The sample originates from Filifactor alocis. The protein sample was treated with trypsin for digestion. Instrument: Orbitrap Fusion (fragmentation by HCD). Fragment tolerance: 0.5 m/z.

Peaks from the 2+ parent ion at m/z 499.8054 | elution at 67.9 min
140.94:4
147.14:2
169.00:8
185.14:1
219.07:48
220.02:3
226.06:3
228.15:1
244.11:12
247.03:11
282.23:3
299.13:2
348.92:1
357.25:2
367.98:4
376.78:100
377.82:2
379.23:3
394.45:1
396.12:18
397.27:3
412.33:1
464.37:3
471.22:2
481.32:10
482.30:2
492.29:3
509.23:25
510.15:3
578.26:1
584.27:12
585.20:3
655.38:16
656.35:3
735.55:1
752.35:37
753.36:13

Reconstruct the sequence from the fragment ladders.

The precursor has m/z 499.8054 and charge 2+, which gives a neutral mass of 997.596 Da.

y ladder (C-terminus first), start = water + proton (19.018):
y1 147.14: +128.12 = K/Q
y2 244.11: +96.97 = P
y3 357.25: +113.14 = L/I
y4 471.22: +113.97 = N
y5 584.27: +113.05 = L/I
y6 655.38: +71.11 = A
y7 752.35: +96.97 = P
Last y ion to whole peptide (MH+): 246.25 = a gap, perhaps D + M, or F + V, or M(+15.99) + V

So far the sequence reads {246.25}PALNLP(K/Q), with masses in place of the unread parts. L is written for L/I.

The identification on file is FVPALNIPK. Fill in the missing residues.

FV accounts for the 246.25 gap (calc. 246.137).
Calculated mass 997.596 Da; observed 997.596 Da.

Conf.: firm
Annotation: 147.14 y1, 219.07 a2, 226.06 y2-H2O, 244.11 y2, 247.03 b2, 357.25 y3, 376.78 y7++, 471.22 y4, 584.27 y5, 585.20 y5 isotope, 655.38 y6, 656.35 y6 isotope, 752.35 y7, 753.36 y7 isotope